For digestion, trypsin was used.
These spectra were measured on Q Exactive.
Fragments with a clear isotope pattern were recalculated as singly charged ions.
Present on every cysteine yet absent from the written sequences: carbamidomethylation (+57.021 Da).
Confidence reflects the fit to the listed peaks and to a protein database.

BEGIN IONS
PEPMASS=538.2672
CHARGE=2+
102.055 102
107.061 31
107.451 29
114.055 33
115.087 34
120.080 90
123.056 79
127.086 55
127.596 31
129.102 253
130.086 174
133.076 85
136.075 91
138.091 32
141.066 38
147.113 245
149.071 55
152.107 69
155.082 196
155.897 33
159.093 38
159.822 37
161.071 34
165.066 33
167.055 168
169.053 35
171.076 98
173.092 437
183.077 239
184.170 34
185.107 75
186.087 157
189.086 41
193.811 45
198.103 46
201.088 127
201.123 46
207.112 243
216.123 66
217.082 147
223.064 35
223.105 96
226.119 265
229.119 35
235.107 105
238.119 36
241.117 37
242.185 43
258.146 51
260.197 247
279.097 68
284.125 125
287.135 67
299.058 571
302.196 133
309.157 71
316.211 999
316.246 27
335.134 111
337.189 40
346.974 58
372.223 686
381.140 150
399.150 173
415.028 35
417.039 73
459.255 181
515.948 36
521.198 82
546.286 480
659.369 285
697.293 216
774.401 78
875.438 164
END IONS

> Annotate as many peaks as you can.
147.11 is y1+, 372.22 is y3+, 459.26 is y4+, 546.29 is y5+, 659.37 is y6+, 774.40 is y7+, 875.44 is y8+, 201.09 is b2+, 129.10 is y1-H2O+, 130.09 is y1-NH3+, 258.15 is y2-NH3+, 183.08 is b2-H2O+, 284.13 is b3-H2O+, 399.15 is b4-H2O+, 102.06 is a1+, 173.09 is a2+

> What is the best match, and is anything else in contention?
* EATDLSSPQK, probability 99%

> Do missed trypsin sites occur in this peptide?
No.

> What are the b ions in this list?
b2.